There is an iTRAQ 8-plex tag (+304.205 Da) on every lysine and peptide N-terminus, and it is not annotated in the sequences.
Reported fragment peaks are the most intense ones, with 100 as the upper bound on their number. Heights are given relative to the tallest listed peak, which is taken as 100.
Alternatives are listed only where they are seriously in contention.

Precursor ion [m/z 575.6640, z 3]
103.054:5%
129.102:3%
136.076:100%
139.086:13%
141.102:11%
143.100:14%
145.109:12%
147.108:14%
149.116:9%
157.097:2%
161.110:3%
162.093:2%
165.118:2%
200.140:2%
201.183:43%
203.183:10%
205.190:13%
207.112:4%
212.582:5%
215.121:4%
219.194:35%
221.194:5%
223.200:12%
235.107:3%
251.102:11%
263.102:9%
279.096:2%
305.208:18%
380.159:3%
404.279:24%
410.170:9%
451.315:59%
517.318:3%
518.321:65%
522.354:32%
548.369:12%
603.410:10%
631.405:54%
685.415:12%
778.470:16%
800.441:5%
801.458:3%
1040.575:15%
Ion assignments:
- Imm-Y, 136.076
- b2, 518.321
- y1, 451.315
- b3, 631.405
- y2, 522.354
- b1, 404.279
- cleaved tag, 305.208
- b4, 778.470
- b6, 1040.575
- y3, 685.415
- int DY-CO, 251.102
- a3, 603.410
- int FD, 263.102
- int FFD, 410.170
- y4, 800.441
- int YA-CO, 207.112
- int YA, 235.107
- int DY, 279.096
Leading candidate: VNIFFDYAK 0.99
Mods: only the fixed ones | Molecular formula: C69[13C]14H125N17[15N]2O20 | Precursor mass error: -3.3 ppm | Intensity explained: 65% | Bond coverage: 8 of 8 | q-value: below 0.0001 | Residues whose order the peaks leave open: none

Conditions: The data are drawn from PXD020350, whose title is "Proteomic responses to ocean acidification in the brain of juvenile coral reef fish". Sample from Acanthochromis polyacanthus. Recorded for this sample: material: whole brain; time: juvenile, 5 weeks old; extract: protein, tryptic peptides, SCX fractionated; mixed channels: control and elevated CO2 (short-term, long-term, inter-generational) for sensitive and tolerant parental phenotypes. The digest was prepared with trypsin. Data were collected on Q Exactive HF.